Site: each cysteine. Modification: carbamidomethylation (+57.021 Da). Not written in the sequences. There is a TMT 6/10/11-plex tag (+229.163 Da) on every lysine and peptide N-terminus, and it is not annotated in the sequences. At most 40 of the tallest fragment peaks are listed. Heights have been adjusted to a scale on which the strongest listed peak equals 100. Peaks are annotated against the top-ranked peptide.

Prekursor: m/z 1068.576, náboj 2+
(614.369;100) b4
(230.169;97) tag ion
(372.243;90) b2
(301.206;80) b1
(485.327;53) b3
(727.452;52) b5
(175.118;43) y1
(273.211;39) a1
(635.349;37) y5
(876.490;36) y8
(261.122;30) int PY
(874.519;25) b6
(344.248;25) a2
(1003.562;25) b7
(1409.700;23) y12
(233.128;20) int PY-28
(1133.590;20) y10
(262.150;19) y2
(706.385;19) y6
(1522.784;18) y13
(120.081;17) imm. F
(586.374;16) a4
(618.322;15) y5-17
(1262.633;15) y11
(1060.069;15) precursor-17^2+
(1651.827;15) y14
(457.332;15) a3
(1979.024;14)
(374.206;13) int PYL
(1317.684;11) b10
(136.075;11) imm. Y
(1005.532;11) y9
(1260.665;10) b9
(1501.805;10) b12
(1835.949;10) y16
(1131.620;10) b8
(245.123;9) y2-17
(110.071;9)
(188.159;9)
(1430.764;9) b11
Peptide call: AALELFEQEGLAPYLSR
Certainty: very high
Formula: C95[13C]4H155N22[15N]O29
Theoretical neutral mass: 2135.1466 Da
Backbone bonds with an ion: 14 of 16
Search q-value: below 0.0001
Protein's organism: Escherichia coli
Residues the ladder does not order: P13-L15

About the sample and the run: The analysed material came from Mus musculus. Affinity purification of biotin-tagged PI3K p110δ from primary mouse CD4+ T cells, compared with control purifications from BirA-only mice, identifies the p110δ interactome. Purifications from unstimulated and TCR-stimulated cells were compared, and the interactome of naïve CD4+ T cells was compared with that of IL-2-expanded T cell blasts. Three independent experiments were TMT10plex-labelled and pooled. The proteins had been digested by trypsin. MS2 spectra: HCD, acquired on Q Exactive Plus.